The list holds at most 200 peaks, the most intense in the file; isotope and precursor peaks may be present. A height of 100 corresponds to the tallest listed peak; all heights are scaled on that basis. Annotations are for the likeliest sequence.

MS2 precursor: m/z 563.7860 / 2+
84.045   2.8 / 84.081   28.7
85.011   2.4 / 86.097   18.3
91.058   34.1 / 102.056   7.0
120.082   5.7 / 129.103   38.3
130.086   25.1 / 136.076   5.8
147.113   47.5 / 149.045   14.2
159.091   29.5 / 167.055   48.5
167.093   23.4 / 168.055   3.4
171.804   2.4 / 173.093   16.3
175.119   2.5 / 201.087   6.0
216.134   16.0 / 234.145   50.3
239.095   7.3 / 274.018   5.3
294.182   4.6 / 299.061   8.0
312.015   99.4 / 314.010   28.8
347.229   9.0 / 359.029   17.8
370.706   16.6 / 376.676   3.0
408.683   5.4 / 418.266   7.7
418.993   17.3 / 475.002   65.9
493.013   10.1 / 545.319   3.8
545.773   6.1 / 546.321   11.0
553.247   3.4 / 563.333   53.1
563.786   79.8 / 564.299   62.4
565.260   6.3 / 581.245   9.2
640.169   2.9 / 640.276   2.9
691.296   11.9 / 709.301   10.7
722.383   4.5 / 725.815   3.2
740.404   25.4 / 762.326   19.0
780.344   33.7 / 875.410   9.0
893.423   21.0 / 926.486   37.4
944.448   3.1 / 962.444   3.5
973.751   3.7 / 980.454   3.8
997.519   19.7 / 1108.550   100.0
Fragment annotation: 147.113 [y1] | 234.145 [y2] | 347.229 [y3] | 418.266 [y4] | 546.321 [y5] | 740.404 [y6] | 370.706 [y6(2+)] | 926.486 [y7] | 997.519 [y8] | 201.087 [b2] | 581.245 [b4] | 709.301 [b5] | 780.344 [b6] | 893.423 [b7] | 980.454 [b8] | 129.103 [y1-H2O] | 130.086 [y1-NH3] | 216.134 [y2-H2O] | 691.296 [b5-H2O] | 762.326 [b6-H2O] | 875.410 [b7-H2O] | 962.444 [b8-H2O] | 102.056 [a1] | 173.093 [a2] | 553.247 [a4] | 563.786 [parent(2+)] | 84.045 [immonium E-H2O] | 84.081 [immonium K-NH3] | 86.097 [immonium L/I] | 159.091 [immonium W]
Best candidate: EAWH(cam)QALSK
Certainty: good
Modifications: carbamidomethylation on H4; Elemental formula: C50H75N15O15; Calculated monoisotopic mass: 1125.5567 Da; Precursor mass error: +0.7 ppm; Intensity explained: 48%; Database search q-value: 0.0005; From protein: Carboxyl-terminal processing protease (SAMN05444388_101511, A0A1M5GQG6); Residues: 683-691; Taxon: Flavobacterium johnsoniae; Precursor neutral mass: 1125.557 Da

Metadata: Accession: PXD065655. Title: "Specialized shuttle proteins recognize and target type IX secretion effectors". The specimen is from Flavobacterium johnsoniae. The sample: strain: CJ1827 (streptomycin-resistant derivative of ATCC 17061); material: cell lysate; medium: Casitone Yeast Extract (CYE); extract: anti-GFP co-immunoprecipitation after DSSO cross-linking. Digested with trypsin. What were the spectra measured on? Q Exactive Plus. Peaks come from MaxQuant's processed lists, in which most multiply charged fragments are given as 1+.